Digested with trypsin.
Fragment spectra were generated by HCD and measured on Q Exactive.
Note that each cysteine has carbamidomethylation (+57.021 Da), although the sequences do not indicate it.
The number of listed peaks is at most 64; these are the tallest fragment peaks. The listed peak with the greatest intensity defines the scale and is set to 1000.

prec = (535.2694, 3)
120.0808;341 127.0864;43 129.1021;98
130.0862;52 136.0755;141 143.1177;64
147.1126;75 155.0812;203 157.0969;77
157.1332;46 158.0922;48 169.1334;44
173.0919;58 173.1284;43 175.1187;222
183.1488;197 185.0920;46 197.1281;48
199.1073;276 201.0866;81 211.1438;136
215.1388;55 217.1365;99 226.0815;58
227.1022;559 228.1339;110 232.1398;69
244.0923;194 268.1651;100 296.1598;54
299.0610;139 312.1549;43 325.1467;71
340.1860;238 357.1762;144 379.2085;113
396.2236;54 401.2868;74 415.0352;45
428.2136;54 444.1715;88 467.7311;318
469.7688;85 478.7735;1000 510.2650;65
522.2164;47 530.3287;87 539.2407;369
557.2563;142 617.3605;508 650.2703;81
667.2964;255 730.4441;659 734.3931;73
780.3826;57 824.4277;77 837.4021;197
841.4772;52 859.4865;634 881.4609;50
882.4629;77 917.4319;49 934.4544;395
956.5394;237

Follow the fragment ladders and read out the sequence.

The precursor ion (m/z 535.2694, charge 3+) has a neutral mass of 1602.786 Da.

Reading from the C-terminal end, the y series starts at water plus a proton (19.018):
y1 175.1187: +156.1009 = R
y2 232.1398: +57.0211 = G
y3 379.2085: +147.0687 = F
y4 539.2407: +160.0322 = C(+57.02)
y5 667.2964: +128.0557 = Q
y6 780.3826: +113.0862 = L/I
y7 837.4021: +57.0195 = G
y8 934.4544: +97.0523 = P
Subtract the last y ion from the whole peptide (MH+): 669.34 = a stretch of undetermined residues

b series, read from the N-terminus, beginning at a proton (1.007):
b2 201.0866: +200.0793 = a mass that would fit A + E
b4 428.2136: +227.1270 = a mass that would fit A + R, or L/I + N, or Q + V
b5 557.2563: +129.0427 = E

Between the cleavages of b 557.2563 and y 934.4544, by the precursor mass: 113.09 = L/I

So far the sequence reads (200.0793 Da)(227.1270 Da)ELPGLQCFGR, with masses in place of the unread parts. L = Leu or Ile.

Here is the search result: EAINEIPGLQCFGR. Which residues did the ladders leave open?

Gap 200.0793 -> EA (200.080)
Gap 227.1270 -> IN (227.127)
Total: 1602.782 Da calculated, 1602.786 Da from the precursor.

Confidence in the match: very strong, 99%
Fragment assignments: immonium F (120.0808), y1-NH3 (158.0922), a2 (173.0919), y1 (175.1187), b2 (201.0866), y2 (232.1398), int IPG (268.1651), b3-H2O (296.1598), int EIP (340.1860), int INE (357.1762), y3 (379.2085), int PGLQ (396.2236), b4 (428.2136), y8++ (467.7311), y4-NH3 (522.2164), y4 (539.2407), b5 (557.2563), y5-NH3 (650.2703), y5 (667.2964), y6 (780.3826), y7 (837.4021), y8-NH3 (917.4319), y8 (934.4544)